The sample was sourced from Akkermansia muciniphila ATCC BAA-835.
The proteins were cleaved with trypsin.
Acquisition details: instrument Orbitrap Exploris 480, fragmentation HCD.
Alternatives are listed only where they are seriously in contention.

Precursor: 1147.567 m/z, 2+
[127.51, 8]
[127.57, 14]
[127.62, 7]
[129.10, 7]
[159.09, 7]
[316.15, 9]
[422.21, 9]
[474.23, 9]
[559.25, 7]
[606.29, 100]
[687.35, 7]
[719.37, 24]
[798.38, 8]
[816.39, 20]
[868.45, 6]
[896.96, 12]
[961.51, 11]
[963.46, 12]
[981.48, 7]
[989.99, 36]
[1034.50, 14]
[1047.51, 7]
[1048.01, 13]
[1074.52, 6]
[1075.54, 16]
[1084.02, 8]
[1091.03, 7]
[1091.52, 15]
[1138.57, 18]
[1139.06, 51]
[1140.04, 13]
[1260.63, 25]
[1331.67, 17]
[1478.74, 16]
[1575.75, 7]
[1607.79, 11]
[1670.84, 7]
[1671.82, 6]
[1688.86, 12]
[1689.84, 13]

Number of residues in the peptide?
Its length is 22 residues.

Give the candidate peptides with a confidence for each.
ISDWGKEFAGQNGGKLPSSGMK
Probability: 99%

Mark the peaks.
{"y1-H2O": 129.10, "imm W": 159.09, "b3": 316.15, "y4": 422.21, "b5": 559.25, "y6": 606.29, "b6": 687.35, "y7": 719.37, "b7-H2O": 798.38, "b7": 816.39, "y17++": 868.45, "y18++": 896.96, "y10": 961.51, "b8": 963.46, "y19-NH3++": 981.48, "y19++": 989.99, "b9": 1034.50, "y20++": 1047.51, "y20++ isotope": 1048.01, "b21++": 1074.52, "y21++": 1091.03, "b10": 1091.52, "parent-H2O++": 1138.57, "parent-NH3++": 1139.06, "y13": 1260.63, "y14": 1331.67, "y15": 1478.74, "b15": 1575.75, "y16": 1607.79, "b16-H2O": 1670.84, "b16-NH3": 1671.82, "b16": 1688.86}

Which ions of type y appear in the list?
y4, y6, y7, y10, y13, y14, y15, y16, y17, y18, y19, y20 and y21.

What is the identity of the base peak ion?
The ion at m/z 606.29 is y6, corresponding to the last 6 residues (PSSGMK), charge 1+.

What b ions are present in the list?
b3, b5, b6, b7, b8, b9, b10, b15, b16 and b21.